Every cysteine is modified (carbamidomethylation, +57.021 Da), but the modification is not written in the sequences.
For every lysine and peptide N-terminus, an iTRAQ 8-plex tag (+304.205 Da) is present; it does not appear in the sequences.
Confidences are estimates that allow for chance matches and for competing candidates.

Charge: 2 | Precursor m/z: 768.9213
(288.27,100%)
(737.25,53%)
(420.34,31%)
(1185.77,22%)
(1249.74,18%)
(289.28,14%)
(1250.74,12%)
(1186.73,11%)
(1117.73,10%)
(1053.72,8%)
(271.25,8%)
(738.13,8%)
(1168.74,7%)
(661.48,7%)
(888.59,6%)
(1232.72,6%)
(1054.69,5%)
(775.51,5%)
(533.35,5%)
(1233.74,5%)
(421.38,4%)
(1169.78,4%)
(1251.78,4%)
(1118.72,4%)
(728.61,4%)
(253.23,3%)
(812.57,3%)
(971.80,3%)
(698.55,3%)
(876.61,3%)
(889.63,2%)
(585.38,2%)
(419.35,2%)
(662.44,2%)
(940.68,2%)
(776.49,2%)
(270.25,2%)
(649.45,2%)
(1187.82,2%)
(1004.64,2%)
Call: DLQNLM[+15.9949]VDLR
ID confidence: 0.99
Runners-up: none in contention
Formula: C58[13C]7H113N18[15N]O21S; Precursor error: -0.3 ppm; Intensity explained: 60%; Bond coverage: 6 of 9; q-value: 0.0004
Identified fragments:
| m/z | ion |
|---|---|
| 270.25 | y(2)-H2O |
| 271.25 | y(2)-NH3 |
| 288.27 | y(2) |
| 420.34 | b(1) |
| 421.38 | b(1) isotope |
| 533.35 | b(2) |
| 649.45 | y(5) |
| 661.48 | b(3) |
| 662.44 | b(3) isotope |
| 775.51 | b(4) |
| 776.49 | b(4) isotope |
| 876.61 | y(7) |
| 888.59 | b(5) |
| 889.63 | b(5) isotope |
| 1004.64 | y(8) |
| 1117.73 | y(9) |
| 1118.72 | y(9) isotope |
| 1232.72 | b(8)-NH3 |
| 1233.74 | b(8)-NH3 isotope |
| 1249.74 | b(8) |
| 1250.74 | b(8) isotope |

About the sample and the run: Sampled organism(s): Rattus rattus. Sample details: material: INS-1E insulinoma cells; strain: INS-1E. The protease used was trypsin. Spectra from LTQ Orbitrap Velos, fragmentation method CID. Fragment m/z values are accurate only to about 0.5.